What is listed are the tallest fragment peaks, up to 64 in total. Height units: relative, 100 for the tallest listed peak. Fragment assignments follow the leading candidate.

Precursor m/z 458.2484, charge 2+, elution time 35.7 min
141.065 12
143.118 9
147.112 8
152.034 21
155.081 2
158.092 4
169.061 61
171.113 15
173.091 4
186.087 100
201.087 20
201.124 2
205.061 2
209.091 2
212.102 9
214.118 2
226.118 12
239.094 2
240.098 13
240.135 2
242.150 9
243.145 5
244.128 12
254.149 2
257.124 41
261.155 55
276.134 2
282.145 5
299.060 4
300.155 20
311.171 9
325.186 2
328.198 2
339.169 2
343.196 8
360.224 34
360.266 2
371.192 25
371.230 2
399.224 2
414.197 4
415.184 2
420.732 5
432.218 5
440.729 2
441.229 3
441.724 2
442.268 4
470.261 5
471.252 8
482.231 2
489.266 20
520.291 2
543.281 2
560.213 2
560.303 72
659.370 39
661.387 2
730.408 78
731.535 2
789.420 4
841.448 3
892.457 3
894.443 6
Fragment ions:
147.11: y1 +K
261.16: y2 +N
360.22: y3 +V
489.27: y4 +E
560.30: y5 +A
659.37: y6 +V
730.41: y7 +A
186.09: b2 +GQ
257.12: b3 +A
243.15: y2-18
244.13: y2-17
343.20: y3-17
471.25: y4-18
543.28: y5-17
841.45: y8-17
420.73: y8-18^2+
169.06: b2-17
240.10: b3-17
339.17: b4-17
158.09: a2
143.12: internal-AV-28
171.11: internal-AV
173.09: internal-AE-28
201.09: internal-AE
214.12: internal-VN
242.15: internal-AVA
282.15: internal-VAE-18
300.16: internal-VAE
371.19: internal-AVAE
399.22: internal-VAEV
414.20: internal-AEVN
Proposed peptide: GQAVAEVNK - firm
Modified residues: none; Theoretical neutral mass: 914.4821 Da; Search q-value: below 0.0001; Source protein: Pyruvate, phosphate dikinase (ppdK, Q6MNT6); Taxon: Bdellovibrio bacteriovorus; Neutral mass: 914.482 Da

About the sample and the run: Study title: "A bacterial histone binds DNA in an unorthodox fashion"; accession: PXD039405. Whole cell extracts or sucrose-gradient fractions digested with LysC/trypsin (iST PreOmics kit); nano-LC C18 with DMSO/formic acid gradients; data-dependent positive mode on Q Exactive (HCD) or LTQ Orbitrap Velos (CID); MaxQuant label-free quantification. The sample: organism: Bdellovibrio bacteriovorus; material: cells; extract: whole cell extract; method: Q Exactive, HCD, 120 min gradient. The digesting enzyme was trypsin. These are HCD spectra.